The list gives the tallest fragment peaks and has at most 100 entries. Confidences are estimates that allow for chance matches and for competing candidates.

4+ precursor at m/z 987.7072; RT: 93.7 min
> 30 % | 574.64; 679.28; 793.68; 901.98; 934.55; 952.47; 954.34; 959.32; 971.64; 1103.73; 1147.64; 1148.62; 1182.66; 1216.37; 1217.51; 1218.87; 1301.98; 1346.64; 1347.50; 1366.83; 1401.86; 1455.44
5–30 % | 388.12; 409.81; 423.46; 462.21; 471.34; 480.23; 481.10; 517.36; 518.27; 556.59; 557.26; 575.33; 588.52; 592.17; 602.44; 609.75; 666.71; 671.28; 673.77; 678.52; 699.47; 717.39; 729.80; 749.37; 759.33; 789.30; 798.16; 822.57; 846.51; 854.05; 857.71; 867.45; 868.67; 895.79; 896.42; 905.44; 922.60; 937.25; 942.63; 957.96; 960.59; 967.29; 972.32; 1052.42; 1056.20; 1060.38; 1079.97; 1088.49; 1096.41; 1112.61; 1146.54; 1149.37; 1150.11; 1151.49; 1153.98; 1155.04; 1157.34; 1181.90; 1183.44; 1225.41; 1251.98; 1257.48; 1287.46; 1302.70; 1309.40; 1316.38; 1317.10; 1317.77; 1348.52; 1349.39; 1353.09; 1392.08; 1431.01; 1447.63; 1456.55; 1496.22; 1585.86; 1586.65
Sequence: (+229.16)-GMVAEEIEEEPAAGDDEELEEEAVPQDESSQK(+229.16), 90%
Modified residues: a TMT 6/10/11-plex tag on the N-terminus and a TMT 6/10/11-plex tag on K32; Theoretical neutral mass: 3946.8043 Da; Cleavages seen: 15 of 31; Observed mass: 3946.800 Da; Residues whose order the peaks leave open: G1-V3, P11-A13, E17-E22, A23-V24, P25-Q26, D27-E28, S29-K32
Fragment annotation:
678.52 y4
922.60 y6
1147.64 y8
574.64 y8++
1317.77 y10
1096.41 y17++
1153.98 y18++
1181.90 y19++
1301.98 y22++
1431.01 y24++
517.36 b3
588.52 b4
717.39 b5
846.51 b6
959.32 b7
1088.49 b8
1346.64 b10
1585.86 b13
937.25 b16++
1316.38 b22++
905.44 y6-NH3
699.47 b5-H2O
1148.62 y8 isotope
1347.50 b10 isotope

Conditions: Organism of origin: Homo sapiens. Proteolysis: trypsin. Instrument: Orbitrap Fusion Lumos (fragmentation by CID). Fragment tolerance: 0.5 m/z.